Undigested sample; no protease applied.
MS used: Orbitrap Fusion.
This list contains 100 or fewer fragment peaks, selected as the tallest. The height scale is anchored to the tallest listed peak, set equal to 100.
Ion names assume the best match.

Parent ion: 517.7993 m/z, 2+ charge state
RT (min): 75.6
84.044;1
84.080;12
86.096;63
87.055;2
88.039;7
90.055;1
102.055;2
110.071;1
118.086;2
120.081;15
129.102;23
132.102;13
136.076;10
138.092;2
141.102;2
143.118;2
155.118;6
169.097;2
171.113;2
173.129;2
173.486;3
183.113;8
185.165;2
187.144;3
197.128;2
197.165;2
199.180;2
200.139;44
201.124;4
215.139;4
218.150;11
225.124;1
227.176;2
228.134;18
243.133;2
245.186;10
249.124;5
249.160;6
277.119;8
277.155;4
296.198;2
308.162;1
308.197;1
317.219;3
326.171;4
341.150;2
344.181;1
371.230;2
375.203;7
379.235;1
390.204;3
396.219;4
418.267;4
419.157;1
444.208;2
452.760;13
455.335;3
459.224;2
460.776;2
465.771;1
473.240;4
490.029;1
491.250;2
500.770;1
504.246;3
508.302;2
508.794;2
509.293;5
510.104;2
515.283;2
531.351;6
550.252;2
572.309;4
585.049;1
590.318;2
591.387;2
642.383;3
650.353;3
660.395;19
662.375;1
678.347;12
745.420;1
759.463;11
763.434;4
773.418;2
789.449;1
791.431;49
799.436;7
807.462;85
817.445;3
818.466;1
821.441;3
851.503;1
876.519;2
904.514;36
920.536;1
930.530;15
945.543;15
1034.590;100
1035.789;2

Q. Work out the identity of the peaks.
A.
90.055,y1 +A
218.150,y2 +K
317.219,y3 +V
418.267,y4 +T
531.351,y5 +L
660.395,y6 +E
807.462,y7 +F
460.776,y8++ +L
228.134,b2 +NL
375.203,b3 +F
504.246,b4 +E
817.445,b7 +LTV
945.543,b8 +K
201.124,y2-NH3
642.383,y6-H2O
789.449,y7-H2O
799.436,b7-H2O
87.055,a1
200.139,a2
508.794,precursor-H2O++
1034.590,precursor
187.144,internal LT-CO
197.128,internal LT-H2O
215.139,internal LT
225.124,internal EL-H2O
243.133,internal EL
249.124,internal FE-CO
277.119,internal FE
326.171,internal ELT-H2O
344.181,internal ELT
390.204,internal LFE
491.250,internal FELT
84.044,immonium E-H2O
84.080,immonium K-NH3
86.096,immonium L/I
102.055,immonium E
120.081,immonium F

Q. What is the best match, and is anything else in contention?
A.
1. NLFELTVKA - very strong, 99%

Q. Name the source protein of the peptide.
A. Protocadherin Fat 4 (FAT4, Q6V0I7), residues 1490 to 1498.

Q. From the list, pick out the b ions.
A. b2, b3, b4, b7 and b8.